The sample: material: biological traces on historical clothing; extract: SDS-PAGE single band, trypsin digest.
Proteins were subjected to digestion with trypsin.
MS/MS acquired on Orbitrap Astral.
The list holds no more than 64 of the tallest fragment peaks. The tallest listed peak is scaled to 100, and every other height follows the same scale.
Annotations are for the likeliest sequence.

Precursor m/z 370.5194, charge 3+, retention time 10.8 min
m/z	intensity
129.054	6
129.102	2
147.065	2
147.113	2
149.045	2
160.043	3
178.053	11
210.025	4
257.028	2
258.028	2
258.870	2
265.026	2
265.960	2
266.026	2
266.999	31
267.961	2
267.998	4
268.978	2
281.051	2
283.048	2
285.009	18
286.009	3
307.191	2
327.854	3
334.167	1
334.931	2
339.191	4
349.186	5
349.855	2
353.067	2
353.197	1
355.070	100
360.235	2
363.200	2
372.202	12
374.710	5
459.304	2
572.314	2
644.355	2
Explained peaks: y(1) (147.113), y(3) (360.235), y(4) (459.304), y(6)++ (339.191), y(7)++ (374.710), y(1)-H2O (129.102), y(6)-CH4SO++ (307.191), prec-CH4SO+++ (349.186)
What it could be:
* M(+15.99)DVAAM(+15.99)VGRK | fairly high, 90%
Modifications: oxidation on M1 and oxidation on M6 | Precursor error: -0.5 ppm | Explained intensity: 9% | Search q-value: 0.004 | Precursor neutral mass: 1108.536 Da | Residues the ladder does not order: M1-V3, A5-M6, G8-R9